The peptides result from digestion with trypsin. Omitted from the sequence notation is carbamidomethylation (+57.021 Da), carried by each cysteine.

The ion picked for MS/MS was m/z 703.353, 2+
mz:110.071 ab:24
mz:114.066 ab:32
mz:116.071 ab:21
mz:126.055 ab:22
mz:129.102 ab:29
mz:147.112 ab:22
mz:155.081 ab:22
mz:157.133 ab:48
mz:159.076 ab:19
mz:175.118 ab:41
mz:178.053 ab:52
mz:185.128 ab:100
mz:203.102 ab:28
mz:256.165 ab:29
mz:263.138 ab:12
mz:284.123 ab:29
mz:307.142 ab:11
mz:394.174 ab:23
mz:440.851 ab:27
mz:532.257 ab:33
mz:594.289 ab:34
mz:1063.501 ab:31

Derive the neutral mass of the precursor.
A neutral mass of 1404.691 Da follows from (m/z − 1.00728) × 2.

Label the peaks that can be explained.
- y1 +K, 147.112
- y2 +C, 307.142
- y3 +S, 394.174
- y5 +SI, 594.289
- y10, 1063.501
- y10^2+, 532.257
- b2 +LA, 185.128
- b3 +A, 256.165
- y1-H2O, 129.102
- a2, 157.133
- internal-PG, 155.081
- internal-AS, 159.076
- internal-PGE, 284.123

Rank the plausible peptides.
LAASPGESVSISCK
Conf.: high

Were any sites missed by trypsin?
The peptide contains none.

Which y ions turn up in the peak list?
y1, y2, y3, y5 and y10.

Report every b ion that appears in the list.
b2 and b3.

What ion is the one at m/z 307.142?
The m/z 307.142 peak is y2, meaning the last 2 residues (CK), charge 1+.